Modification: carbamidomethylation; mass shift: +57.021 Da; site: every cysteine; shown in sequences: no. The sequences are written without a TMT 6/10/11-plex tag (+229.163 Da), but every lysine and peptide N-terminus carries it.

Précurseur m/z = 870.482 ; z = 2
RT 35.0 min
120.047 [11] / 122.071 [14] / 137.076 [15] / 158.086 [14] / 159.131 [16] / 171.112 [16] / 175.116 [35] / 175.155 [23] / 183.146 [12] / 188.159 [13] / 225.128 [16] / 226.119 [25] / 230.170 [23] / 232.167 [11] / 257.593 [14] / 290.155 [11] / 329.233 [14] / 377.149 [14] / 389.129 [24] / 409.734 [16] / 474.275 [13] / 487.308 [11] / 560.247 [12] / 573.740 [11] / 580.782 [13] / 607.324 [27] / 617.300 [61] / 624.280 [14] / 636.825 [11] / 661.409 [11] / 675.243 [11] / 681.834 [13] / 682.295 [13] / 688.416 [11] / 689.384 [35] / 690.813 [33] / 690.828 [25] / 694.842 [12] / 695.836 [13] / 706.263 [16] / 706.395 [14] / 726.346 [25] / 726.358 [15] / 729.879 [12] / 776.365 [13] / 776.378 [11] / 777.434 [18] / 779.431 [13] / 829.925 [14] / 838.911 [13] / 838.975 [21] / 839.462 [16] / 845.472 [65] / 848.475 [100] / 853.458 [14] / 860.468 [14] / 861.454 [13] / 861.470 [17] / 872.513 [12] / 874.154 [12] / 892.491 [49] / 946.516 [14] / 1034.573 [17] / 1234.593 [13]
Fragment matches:
mz,ion
175.116,y1
892.491,y8
1034.573,y10
329.233,b1
607.324,b3
706.395,b4
777.434,b5
848.475,b6
946.516,y9-NH3
861.470,p-H2O++
230.170,intact tag
Peptide candidates:
* VYDVAAPPQANPLR [probable, 90%]
Elemental formula: C76[13C]4H127N20[15N]O22; Backbone bonds with an ion: 6 of 13; Precursor neutral mass: 1738.949 Da; Order not fixed by the main ion series: Y2-D3, P7-L13

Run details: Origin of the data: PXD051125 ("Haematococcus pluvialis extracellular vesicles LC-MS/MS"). Digestion protease: trypsin.